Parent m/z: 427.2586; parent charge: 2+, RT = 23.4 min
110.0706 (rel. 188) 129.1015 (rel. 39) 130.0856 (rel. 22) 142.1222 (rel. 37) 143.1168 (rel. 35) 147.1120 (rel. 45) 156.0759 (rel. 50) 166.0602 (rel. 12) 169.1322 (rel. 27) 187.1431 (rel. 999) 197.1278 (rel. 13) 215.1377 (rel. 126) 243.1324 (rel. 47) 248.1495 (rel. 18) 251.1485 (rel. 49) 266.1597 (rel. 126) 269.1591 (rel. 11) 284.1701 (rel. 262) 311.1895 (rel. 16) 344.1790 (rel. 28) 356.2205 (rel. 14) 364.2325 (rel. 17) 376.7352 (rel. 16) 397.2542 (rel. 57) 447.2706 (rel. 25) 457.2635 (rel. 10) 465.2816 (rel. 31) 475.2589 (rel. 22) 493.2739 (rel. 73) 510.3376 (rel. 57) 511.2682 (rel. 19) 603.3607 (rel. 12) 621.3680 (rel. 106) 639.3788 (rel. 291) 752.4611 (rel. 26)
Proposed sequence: TIELIHK, confident, 99%
PTMs: none
Error: -5.0 ppm
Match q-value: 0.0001
Precursor neutral mass: 852.503 Da
Ions assigned: a2 (187.1431); y5 (639.3788); y2 (284.1701); immonium H (110.0706); y2-H2O (266.1597); b2 (215.1377); y5-H2O (621.3680); ELIH internal (493.2739); y3 (397.2542); y4 (510.3376); IH internal (251.1485); IE internal (243.1324); y1 (147.1120); y1-H2O (129.1015); b3 (344.1790); y6 (752.4611); y1-NH3 (130.0856); LIH internal (364.2325); y5-H2O++ (311.1895); y6++ (376.7352); b2-H2O (197.1278); b4 (457.2635)

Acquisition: Protease for the digest: trypsin. How were the spectra acquired? On Orbitrap Exploris 480, using HCD.